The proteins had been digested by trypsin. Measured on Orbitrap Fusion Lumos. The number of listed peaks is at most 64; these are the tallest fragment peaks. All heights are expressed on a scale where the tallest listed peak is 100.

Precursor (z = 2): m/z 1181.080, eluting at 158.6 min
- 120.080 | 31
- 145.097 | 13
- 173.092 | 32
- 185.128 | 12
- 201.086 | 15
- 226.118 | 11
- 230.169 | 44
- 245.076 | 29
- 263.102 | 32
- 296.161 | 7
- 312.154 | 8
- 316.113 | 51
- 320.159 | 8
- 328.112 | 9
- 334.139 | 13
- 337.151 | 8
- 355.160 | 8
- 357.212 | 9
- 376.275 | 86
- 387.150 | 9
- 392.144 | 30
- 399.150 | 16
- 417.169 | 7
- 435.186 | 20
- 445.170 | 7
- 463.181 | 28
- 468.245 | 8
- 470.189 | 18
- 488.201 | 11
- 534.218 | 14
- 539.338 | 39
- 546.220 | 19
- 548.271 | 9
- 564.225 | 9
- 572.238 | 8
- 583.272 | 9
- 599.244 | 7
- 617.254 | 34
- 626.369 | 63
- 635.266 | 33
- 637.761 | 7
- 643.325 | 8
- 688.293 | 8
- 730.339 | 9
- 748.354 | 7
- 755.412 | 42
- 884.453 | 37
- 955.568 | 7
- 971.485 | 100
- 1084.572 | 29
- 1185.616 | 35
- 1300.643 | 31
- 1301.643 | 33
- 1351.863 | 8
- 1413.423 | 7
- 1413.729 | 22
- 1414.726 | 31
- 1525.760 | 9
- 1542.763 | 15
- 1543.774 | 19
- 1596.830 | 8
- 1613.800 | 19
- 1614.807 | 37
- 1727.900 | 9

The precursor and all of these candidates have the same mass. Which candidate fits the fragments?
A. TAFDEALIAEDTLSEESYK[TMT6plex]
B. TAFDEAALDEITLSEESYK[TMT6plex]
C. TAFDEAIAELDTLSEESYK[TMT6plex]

Candidate C, TAFDEAIAELDTLSEESYK[TMT6plex]. b and y ions matched to peaks: 16 for A, 14 for B and 18 for C.

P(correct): 99%
Fragment annotation:
120.080  immonium F
145.097  a2+
173.092  b2+
185.128  internal-AI
201.086  internal-EA
230.169  whole tag
245.076  internal-DE
263.102  internal-FD
316.113  internal-DEA
320.159  b3+
334.139  internal-AFD
376.275  y1+
392.144  internal-FDE
435.186  b4+
463.181  internal-AFDE
539.338  y2+
546.220  b5-H2O+
564.225  b5+
617.254  b6-H2O+
626.369  y3+
635.266  b6+
730.339  b7-H2O+
748.354  b7+
755.412  y4+
884.453  y5+
971.485  y6+
1084.572  y7+
1185.616  y8+
1300.643  y9+
1301.643  y9+ 13C
1413.729  y10+
1414.726  y10+ 13C
1542.763  y11+
1543.774  y11+ 13C
1613.800  y12+
1614.807  y12+ 13C